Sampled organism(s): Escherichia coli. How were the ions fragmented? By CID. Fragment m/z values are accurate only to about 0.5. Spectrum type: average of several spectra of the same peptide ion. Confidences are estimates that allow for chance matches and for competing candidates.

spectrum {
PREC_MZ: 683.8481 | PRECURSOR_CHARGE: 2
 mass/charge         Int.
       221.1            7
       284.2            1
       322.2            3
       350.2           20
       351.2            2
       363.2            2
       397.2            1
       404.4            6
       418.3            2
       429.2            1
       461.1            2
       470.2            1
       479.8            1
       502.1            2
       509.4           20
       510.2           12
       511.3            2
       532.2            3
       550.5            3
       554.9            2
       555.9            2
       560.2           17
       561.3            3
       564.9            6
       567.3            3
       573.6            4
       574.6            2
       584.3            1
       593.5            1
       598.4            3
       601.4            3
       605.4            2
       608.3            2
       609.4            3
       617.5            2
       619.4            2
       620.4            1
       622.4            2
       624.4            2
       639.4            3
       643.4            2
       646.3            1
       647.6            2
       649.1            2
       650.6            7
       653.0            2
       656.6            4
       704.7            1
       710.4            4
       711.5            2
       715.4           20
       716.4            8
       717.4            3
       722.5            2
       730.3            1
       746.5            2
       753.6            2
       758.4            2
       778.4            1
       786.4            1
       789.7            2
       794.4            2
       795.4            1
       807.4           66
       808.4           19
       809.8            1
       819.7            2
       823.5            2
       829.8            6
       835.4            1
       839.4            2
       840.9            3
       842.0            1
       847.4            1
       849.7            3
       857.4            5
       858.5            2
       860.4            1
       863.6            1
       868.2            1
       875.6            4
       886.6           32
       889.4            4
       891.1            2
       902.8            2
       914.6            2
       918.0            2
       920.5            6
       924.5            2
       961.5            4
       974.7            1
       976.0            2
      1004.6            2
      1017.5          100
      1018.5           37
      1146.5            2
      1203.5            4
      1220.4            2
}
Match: YGEPLPTVFSEK (confidence 99%)
Mods: none; Elemental formula: C64H95N13O20; Monoisotopic mass: 1365.6816 Da; Intensity explained: 60%; Species: Escherichia coli
Ions assigned: 221.1 b2; 322.2 a3; 350.2 b3; 351.2 b3 iso1; 363.2 y3; 509.4 y9²⁺; 510.2 y4; 511.3 y4 iso1; 532.2 a5; 560.2 b5; 561.3 b5 iso1; 609.4 y5; 639.4 b6-H2O; 710.4 y6; 711.5 y6 iso1; 807.4 y7; 808.4 y7 iso1; 857.4 b8; 858.5 b8 iso1; 920.5 y8; 1017.5 y9; 1018.5 y9 iso1